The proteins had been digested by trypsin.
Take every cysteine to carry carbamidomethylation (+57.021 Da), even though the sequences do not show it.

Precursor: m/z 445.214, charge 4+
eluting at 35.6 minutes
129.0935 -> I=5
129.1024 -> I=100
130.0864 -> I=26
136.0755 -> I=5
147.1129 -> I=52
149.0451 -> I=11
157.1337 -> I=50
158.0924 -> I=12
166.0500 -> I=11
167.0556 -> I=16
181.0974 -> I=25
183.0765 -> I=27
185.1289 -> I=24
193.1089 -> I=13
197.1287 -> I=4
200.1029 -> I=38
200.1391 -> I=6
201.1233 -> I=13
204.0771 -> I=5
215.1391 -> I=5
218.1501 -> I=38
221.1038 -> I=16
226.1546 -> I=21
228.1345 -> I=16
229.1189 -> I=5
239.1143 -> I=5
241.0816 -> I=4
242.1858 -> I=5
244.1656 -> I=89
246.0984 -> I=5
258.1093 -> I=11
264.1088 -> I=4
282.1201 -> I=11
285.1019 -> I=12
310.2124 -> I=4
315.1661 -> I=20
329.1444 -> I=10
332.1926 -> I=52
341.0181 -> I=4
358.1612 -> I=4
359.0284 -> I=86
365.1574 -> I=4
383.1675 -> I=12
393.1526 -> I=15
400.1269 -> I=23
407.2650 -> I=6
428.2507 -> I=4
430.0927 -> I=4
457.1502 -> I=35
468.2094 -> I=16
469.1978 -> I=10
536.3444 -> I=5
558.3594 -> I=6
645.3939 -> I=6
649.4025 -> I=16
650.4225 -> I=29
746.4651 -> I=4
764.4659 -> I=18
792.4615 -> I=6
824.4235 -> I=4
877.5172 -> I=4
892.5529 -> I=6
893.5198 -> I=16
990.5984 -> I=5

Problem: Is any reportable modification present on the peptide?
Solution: Yes, the peptide carries oxidation on M2.

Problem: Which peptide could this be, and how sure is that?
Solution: HM[+15.9949]DGFGSHTFSLINAK
How sure: 0.99
Not ruled out: none found

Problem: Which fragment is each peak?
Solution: y1-H2O+ at 129.1024; y1-NH3+ at 130.0864; y1+ at 147.1129; y2-H2O+ at 200.1391; y2-NH3+ at 201.1233; y2+ at 218.1501; b2-CH4SO+ at 221.1038; int. GSH-H2O at 264.1088; int. GSH at 282.1201; b2+ at 285.1019; y3-NH3+ at 315.1661; y3+ at 332.1926; int. GSHT at 383.1675; b4-CH4SO+ at 393.1526; b3+ at 400.1269; y4-NH3+ at 428.2507; b4+ at 457.1502; y5+ at 558.3594; y6+ at 645.3939; y7+ at 792.4615

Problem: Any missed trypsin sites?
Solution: None present.

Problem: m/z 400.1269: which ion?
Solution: The peak at m/z 400.1269 is assigned to b3+, which represents the first 3 residues (HMD), charge 1+.

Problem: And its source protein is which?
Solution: Catalase (katA, P77872, Helicobacter pylori), residues 192 to 207.